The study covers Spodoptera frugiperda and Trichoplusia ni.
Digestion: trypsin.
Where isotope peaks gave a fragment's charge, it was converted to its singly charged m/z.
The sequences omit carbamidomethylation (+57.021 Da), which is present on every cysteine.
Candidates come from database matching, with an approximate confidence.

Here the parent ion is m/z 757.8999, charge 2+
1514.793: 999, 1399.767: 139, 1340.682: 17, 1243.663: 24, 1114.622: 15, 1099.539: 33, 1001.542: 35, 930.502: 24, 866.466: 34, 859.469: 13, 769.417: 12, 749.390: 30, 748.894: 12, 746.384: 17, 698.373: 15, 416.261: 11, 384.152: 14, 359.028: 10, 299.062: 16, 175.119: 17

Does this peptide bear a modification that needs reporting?
None to report.

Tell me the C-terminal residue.
R, arginine.

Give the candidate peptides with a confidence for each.
DREIAALSGGELQR
Est. probability: 0.99

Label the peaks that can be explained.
{"y1 +R": 175.119, "y3 +LQ": 416.261, "y7": 746.384, "y8 +L": 859.469, "y9 +A": 930.502, "y10 +A": 1001.542, "y11 +I": 1114.622, "y12 +E": 1243.663, "y13 +R": 1399.767, "b7": 769.417, "b11": 1099.539, "b13 +LQ": 1340.682, "b3-NH3": 384.152, "precursor-H2O++": 748.894, "precursor-NH3++": 749.390, "precursor": 1514.793}